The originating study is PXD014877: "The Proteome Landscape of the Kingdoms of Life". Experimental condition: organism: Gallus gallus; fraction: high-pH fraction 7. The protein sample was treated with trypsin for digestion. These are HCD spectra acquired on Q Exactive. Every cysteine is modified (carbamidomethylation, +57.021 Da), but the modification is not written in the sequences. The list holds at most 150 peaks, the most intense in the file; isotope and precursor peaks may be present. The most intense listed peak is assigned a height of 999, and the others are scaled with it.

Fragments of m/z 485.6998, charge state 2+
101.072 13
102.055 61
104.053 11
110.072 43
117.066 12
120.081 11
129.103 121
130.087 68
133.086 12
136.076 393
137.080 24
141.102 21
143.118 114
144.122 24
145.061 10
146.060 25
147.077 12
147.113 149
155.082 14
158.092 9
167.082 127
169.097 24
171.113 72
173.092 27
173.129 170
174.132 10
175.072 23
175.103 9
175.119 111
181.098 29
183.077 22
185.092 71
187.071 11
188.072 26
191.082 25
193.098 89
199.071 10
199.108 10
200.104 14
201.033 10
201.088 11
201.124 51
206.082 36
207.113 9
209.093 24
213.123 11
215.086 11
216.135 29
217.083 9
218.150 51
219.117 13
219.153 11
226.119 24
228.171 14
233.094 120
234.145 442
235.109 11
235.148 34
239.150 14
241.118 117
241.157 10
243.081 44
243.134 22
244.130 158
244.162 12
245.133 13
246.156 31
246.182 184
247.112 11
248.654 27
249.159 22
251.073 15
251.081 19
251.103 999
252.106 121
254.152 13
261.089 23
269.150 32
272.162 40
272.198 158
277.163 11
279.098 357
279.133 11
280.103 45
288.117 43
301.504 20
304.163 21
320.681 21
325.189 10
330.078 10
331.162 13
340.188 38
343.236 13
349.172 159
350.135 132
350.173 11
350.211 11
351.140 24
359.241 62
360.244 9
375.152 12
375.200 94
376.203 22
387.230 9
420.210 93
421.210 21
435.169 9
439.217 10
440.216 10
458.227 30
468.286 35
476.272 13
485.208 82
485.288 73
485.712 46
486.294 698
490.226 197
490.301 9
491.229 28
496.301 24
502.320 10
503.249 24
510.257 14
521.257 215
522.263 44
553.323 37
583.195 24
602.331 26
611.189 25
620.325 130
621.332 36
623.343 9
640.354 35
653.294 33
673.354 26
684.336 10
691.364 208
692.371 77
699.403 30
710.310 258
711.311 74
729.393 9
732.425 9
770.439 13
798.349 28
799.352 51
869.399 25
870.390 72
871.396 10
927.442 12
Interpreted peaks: y1 +R 175.119, y2 +E 304.163, y3 +A 375.200, y4 +D 490.226, y5 +Y 653.294, y6 +G 710.310, b2 +EM 261.089, y1-NH3 158.092, b2-H2O 243.081, a1 102.055, a2 233.094, immonium M 104.053, immonium Y 136.076, immonium Y M+1 137.080, y3 M+1 376.203, y4 M+1 491.229, y6 M+1 711.311
Peptide call: EMGYDAER (very likely, 90%)
Chemical formula: C39H59N11O16S; Theoretical neutral mass: 969.3862 Da; Mass error: -1.2 ppm; Explained intensity: 17%; Bond coverage: 6 of 7; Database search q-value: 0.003; Protein: Elongation factor Tu, mitochondrial (TUFM, P84172); Location: 195-202; Cleavage: one end was not made by the enzyme; Stretches of unproven order: E1-M2